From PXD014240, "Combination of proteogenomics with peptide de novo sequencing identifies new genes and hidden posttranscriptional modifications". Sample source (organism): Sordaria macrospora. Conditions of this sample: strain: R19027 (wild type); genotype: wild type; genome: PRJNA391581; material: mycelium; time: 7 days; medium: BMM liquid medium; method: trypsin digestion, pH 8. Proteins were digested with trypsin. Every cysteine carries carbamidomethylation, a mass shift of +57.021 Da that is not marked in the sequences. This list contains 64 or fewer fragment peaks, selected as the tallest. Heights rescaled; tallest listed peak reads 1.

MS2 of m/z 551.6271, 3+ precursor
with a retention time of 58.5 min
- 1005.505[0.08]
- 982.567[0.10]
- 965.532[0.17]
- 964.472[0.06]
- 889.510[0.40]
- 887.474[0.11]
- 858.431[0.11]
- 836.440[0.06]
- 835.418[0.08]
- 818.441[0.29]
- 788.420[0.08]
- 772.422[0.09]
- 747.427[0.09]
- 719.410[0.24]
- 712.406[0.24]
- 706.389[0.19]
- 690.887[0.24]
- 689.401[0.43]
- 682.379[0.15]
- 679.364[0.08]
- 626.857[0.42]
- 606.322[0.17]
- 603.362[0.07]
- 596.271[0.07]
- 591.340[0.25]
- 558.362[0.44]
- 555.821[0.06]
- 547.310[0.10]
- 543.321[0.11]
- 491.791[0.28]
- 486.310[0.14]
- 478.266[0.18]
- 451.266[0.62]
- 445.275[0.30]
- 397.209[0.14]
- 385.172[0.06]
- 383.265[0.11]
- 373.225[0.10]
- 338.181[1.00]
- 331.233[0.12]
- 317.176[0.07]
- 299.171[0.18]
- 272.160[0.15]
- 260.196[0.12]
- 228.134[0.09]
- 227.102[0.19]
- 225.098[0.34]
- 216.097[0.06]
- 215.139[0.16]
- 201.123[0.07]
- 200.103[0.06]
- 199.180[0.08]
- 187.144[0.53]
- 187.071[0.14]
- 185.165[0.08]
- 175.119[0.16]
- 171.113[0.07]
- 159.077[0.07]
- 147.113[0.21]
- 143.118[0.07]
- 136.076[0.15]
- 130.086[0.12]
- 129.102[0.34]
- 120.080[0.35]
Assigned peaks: {"147.113": "y1", "260.196": "y2", "331.233": "y3", "445.275": "y4", "558.362": "y5", "689.401": "y6", "818.441": "y7", "225.098": "b2", "338.181": "b3", "451.266": "b4", "706.389": "b7", "964.472": "b9", "129.102": "y1-H2O", "130.086": "y1-NH3", "299.171": "int LNA", "385.172": "int PTGE"}
Proposed peptide: SHIIPTGEEMLNALK
Est. probability: 0.99
Modifications: none
Formula: C72H121N19O23S
Calculated monoisotopic mass: 1651.8603 Da
Mass error: -0.5 ppm
Intensity explained: 41%
Bond coverage: 11 of 14
Source protein: Inactive metallocarboxypeptidase ECM14 (SMACR_07026, A0A8S8ZTP8)
Position in protein: 492-506
Protein's organism: Sordaria macrospora
Precursor neutral mass: 1651.859 Da